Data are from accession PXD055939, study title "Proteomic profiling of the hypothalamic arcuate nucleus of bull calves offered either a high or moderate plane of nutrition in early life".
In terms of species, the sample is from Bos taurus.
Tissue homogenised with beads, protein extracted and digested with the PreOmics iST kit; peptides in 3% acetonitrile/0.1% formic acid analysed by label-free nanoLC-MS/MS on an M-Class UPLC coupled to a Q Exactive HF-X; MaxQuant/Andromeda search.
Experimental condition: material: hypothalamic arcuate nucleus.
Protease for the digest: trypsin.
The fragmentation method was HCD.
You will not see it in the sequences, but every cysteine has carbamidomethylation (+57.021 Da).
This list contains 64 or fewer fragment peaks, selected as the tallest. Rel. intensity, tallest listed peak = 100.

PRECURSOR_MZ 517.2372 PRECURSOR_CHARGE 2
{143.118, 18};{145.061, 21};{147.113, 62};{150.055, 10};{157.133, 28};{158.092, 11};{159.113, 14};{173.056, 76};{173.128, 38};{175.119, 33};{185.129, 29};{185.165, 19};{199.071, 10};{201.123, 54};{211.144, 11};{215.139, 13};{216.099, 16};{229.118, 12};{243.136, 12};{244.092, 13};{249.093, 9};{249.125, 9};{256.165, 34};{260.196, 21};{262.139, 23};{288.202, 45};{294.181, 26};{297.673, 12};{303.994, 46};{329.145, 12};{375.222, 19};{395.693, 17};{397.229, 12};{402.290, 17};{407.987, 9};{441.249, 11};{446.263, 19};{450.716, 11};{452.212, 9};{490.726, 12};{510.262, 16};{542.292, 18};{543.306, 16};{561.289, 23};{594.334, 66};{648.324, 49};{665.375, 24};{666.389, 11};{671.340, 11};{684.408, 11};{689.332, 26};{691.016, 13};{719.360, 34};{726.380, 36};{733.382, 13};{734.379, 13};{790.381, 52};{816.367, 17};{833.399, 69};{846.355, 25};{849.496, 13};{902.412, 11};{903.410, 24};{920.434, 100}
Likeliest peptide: DGATM[+15.9949]TFFK, near certain
PTMs: oxidation on M5 | Matched intensity: 25% | Cleavages seen: 7 of 8 | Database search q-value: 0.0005 | Measured neutral mass: 1032.460 Da
Fragment matches:
m/z 147.113: y1
m/z 294.181: y2
m/z 441.249: y3
m/z 542.292: y4
m/z 689.332: y5
m/z 790.381: y6
m/z 395.693: y6^2
m/z 173.056: b2
m/z 244.092: b3
m/z 726.380: y6-CH4SO
m/z 450.716: y8-H2O^2
m/z 145.061: a2
m/z 216.099: a3
Likely co-fragmented peptide: ALALAPGPPAR (2+, m/z 517.31): y1 175.119, b2 185.129, b3 256.165, y6 594.334, y7 665.375, y9 849.496